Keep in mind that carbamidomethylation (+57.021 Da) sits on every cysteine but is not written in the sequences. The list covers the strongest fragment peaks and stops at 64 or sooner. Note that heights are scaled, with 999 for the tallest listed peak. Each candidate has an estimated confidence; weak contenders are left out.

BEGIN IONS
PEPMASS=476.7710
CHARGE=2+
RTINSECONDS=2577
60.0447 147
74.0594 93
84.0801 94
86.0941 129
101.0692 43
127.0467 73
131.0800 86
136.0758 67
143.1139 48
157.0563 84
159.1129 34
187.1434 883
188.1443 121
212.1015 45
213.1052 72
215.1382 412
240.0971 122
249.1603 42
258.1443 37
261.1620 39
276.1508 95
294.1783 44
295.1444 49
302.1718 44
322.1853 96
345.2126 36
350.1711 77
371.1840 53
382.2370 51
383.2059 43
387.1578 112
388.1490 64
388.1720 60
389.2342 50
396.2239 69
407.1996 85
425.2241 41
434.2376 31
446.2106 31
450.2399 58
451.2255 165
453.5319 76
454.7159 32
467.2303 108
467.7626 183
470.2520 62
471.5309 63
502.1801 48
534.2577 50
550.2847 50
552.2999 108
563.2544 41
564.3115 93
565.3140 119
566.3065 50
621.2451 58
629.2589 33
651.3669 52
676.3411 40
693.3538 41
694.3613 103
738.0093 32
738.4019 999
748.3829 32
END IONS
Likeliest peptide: TLSVYLEK, probability 98%
Mods: none
Theoretical neutral mass: 951.5277 Da
Precursor error: -0.3 ppm
Explained intensity: 57%
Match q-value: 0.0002
Neutral mass: 951.527 Da
Stretches of unproven order: T1-L2, E7-K8
Identified fragments: 738.4019: y6 | 187.1434: a2 | 215.1382: b2 | 467.7626: p-H2O++ | 60.0447: imm. S | 86.0941: imm. L/I | 188.1443: a2 iso1 | 552.2999: y4 | 276.1508: y2 | 84.0801: imm. K-NH3 | 74.0594: a1 | 564.3115: b5 | 350.1711: int(SVY) | 136.0758: imm. Y | 651.3669: y5 | 389.2342: y3 | 302.1718: b3 | 258.1443: y2-H2O

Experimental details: Sample origin: Morus alba. The sample: material: suspension culture cells; extract: total protein, phenol extraction, tryptic digest. The proteins were cleaved with trypsin. Instrument: 6550 iFunnel Q-TOF LC/MS; fragmentation: CID.